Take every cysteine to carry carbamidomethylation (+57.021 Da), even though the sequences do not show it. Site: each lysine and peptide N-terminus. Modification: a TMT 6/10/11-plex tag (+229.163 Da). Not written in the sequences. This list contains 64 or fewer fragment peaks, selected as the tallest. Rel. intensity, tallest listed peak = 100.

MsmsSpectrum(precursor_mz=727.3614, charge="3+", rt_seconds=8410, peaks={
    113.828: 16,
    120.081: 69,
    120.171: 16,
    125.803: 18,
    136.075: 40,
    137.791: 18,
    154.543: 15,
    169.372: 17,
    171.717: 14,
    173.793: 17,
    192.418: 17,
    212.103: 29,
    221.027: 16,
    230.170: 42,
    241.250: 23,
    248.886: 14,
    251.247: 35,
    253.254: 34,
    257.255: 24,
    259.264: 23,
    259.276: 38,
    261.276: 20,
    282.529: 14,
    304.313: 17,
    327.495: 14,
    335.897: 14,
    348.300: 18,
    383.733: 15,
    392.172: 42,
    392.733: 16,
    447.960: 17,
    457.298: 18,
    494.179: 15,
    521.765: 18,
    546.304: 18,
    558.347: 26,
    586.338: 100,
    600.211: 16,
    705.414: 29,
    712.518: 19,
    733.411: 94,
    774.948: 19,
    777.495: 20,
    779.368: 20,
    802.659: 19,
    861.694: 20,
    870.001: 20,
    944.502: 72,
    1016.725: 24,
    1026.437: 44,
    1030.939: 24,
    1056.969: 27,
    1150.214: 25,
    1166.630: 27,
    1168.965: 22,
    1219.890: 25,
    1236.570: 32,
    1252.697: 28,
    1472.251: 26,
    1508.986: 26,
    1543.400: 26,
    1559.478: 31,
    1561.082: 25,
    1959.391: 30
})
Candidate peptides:
* VQEFPNPIYQVEDCGR (90%)
Theoretical neutral mass: 2179.0571 Da
Neutral mass: 2179.062 Da
Annotated peaks: 392.172 y3+, 1026.437 y8+, 1236.570 y10+, 457.298 b2+, 586.338 b3+, 733.411 b4+, 944.502 b6+, 558.347 a3+, 705.414 a4+, 120.081 F immonium, 136.075 Y immonium, 230.170 whole tag

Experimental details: Taxon: Mytilus galloprovincialis. Experimental condition: run type: fraction series; material: hemocytes; tmt mix: 5 control and 5 Vibrio splendidus infected pools; fraction: high pH fraction 4. Enzyme: trypsin. Instrument: LTQ Orbitrap Elite.